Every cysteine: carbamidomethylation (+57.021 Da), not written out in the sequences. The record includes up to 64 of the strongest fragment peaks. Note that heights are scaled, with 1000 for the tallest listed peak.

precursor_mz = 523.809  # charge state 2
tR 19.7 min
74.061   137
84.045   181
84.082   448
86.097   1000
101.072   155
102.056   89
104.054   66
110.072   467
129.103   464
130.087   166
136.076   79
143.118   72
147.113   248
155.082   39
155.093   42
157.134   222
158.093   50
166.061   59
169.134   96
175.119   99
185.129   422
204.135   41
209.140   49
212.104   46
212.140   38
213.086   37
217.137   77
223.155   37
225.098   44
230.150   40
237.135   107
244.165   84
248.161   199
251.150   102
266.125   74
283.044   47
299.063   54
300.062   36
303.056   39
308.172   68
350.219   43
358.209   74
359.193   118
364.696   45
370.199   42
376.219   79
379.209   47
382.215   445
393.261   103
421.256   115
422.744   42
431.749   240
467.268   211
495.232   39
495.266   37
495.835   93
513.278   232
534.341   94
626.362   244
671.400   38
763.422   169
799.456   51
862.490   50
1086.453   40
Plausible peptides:
1. IAVHLHQTK	99%
Calculated monoisotopic mass: 1045.6033 Da | Intensity explained: 82% | Bonds covered: 8 of 8 | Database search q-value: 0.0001 | From protein: Cellular retinoic acid-binding protein 1 (RBP2, A0A185NW17) | Position in protein: 33-41 | Organism: Sparus aurata | Measured neutral mass: 1045.603 Da | Order not fixed by the main ion series: none
Labelled peaks: 74.061 = imm. T, 84.045 = imm. Q-NH3, 84.082 = imm. K-NH3, 86.097 = imm. L/I, 101.072 = imm. Q, 110.072 = imm. H, 129.103 = y1-H2O, 130.087 = y1-NH3, 147.113 = y1, 157.134 = a2, 185.129 = b2, 209.140 = int. VH-CO, 223.155 = int. HL-CO, 230.150 = y2-H2O, 237.135 = int. VH, 248.161 = y2, 251.150 = int. HL, 266.125 = int. HQ, 308.172 = int. AVH, 350.219 = int. VHL, 358.209 = y3-H2O, 359.193 = y3-NH3, 376.219 = y3, 379.209 = int. LHQ, 382.215 = y6(2+), 393.261 = a4, 421.256 = b4, 422.744 = y7-H2O(2+), 431.749 = y7(2+), 467.268 = y8(2+), 495.266 = y4-H2O, 513.278 = y4, 534.341 = b5, 626.362 = y5, 671.400 = b6, 763.422 = y6, 799.456 = b7, 862.490 = y7

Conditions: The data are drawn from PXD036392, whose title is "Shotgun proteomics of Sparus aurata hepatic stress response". The biological source of the sample is Sparus aurata. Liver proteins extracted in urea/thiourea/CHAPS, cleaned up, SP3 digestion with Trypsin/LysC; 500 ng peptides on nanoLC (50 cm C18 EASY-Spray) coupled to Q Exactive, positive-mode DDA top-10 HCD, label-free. Experimental condition: material: liver; trial: overcrowding; time: 54 days. Digestion: trypsin. The peptides were measured on Q Exactive.